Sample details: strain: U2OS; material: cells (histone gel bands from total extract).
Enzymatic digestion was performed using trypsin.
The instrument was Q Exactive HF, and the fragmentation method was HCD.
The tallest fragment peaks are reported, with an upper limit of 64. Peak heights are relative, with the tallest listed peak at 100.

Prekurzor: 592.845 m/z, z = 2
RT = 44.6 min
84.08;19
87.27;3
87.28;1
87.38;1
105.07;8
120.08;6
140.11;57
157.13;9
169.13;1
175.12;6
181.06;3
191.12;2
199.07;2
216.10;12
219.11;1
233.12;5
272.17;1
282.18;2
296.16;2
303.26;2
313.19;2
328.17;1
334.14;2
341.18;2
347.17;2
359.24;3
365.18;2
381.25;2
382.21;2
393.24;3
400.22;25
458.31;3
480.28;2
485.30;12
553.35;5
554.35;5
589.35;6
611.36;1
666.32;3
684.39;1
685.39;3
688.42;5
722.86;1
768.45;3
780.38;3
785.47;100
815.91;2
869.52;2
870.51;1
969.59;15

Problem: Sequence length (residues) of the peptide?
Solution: 9 residues long.

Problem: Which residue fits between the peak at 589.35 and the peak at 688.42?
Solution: Spacing 99.07 -> valine (V), residue mass 99.07.

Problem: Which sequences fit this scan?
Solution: SQK(prop)PVMVK(prop)R, probability 90%

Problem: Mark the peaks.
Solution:
y1	175.12
b2-NH3	199.07
b2	216.10
internal-K(prop)P	282.18
internal-QK(prop)	313.19
internal-PVM	328.17
y2	359.24
internal-K(prop)PV	381.25
b3-H2O	382.21
y6++	393.24
b3	400.22
y3	458.31
y7++	485.30
y4	589.35
internal-PVMVK(prop)	611.36
y5	688.42
y6-NH3	768.45
y6	785.47
y7	969.59

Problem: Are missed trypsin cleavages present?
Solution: No missed cleavages.

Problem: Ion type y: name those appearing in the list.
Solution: y1, y2, y3, y4, y5, y6 and y7.